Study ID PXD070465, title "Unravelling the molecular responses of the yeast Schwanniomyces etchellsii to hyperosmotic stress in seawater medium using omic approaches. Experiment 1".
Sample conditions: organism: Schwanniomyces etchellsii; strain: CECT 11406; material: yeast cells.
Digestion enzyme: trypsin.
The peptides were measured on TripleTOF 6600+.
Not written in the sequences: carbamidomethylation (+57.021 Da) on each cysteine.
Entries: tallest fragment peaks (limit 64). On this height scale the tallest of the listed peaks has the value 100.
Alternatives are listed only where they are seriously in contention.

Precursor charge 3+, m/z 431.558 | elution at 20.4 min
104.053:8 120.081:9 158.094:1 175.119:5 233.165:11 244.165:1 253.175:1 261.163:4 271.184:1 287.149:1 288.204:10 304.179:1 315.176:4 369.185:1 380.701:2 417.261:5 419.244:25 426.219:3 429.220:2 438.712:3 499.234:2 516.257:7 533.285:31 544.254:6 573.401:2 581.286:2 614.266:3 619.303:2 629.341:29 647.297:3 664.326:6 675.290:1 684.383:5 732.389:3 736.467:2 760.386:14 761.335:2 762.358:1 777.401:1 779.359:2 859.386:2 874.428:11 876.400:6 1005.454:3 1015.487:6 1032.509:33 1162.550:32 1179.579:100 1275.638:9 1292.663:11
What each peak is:
175.119  y1
288.204  y2
419.244  y3
533.285  y4
664.326  y5
779.359  y6
876.400  y7
438.712  y7++
1032.509  y8
1179.579  y9
261.163  b2
417.261  b3
629.341  b5
315.176  b5++
760.386  b6
380.701  b6++
874.428  b7
1005.454  b8
158.094  y1-NH3
516.257  y4-NH3
647.297  y5-NH3
761.335  y6-H2O
859.386  y7-NH3
1015.487  y8-NH3
1162.550  y9-NH3
581.286  y9-H2O++
233.165  a2
732.389  a6
1292.663  p
304.179  int(FR)
104.053  imm(M)
120.081  imm(F)
First choice: LFRPDMNMIR
Match probability: 99%
Formula: C56H93N17O14S2 | Explained intensity: 89% | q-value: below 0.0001 | Neutral mass: 1291.652 Da | Stretches of unproven order: none